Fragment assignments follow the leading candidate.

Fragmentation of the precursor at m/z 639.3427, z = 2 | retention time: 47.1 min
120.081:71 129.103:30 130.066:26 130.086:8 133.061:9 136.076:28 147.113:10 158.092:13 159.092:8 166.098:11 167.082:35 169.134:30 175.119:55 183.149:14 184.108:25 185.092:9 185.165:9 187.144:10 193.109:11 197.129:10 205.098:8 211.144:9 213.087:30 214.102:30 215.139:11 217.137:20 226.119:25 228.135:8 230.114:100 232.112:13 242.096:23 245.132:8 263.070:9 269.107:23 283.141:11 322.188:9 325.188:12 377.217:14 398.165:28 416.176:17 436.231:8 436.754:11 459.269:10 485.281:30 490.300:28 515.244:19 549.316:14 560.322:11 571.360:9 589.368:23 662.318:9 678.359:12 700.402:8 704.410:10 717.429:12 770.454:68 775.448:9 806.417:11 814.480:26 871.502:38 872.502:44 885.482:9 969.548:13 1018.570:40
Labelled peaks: F immonium at 120.081, y1-NH3 at 158.092, y1 at 175.119, a2 at 232.112, b2-H2O at 242.096, GPQ internal at 283.141, PQV internal at 325.188, y3 at 377.217, y4 at 490.300, y5-H2O at 571.360, y5 at 589.368, y6-NH3 at 700.402, y6 at 717.429, y7 at 814.480, y8 at 871.502, y9 at 1018.570
Sequence: QMFGPQVLTTR, 0.90
Modified residues: none; Mass error: +8.6 ppm; Intensity explained: 30%; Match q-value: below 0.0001; Species: Homo sapiens; Neutral mass: 1276.671 Da
Apparently also in the isolation window: ITSENPDEGFKPSSGTVQELNFR/4 at m/z 638.82, with b2 at 215.139, y2 at 322.188, y3 at 436.231, y4 at 549.316, y5 at 678.359, y6 at 806.417

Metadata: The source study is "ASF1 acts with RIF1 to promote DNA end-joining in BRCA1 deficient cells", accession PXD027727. Species sampled: Homo sapiens. Sample conditions: strain: HEK293T; material: cells; genotype: overexpression of SFB-tagged ASF1A; treatment: bait: SFB-ASF1A; extract: tandem affinity purification. Proteolytic enzyme: trypsin. Tandem mass spectra were obtained on Q Exactive HF by means of HCD fragmentation.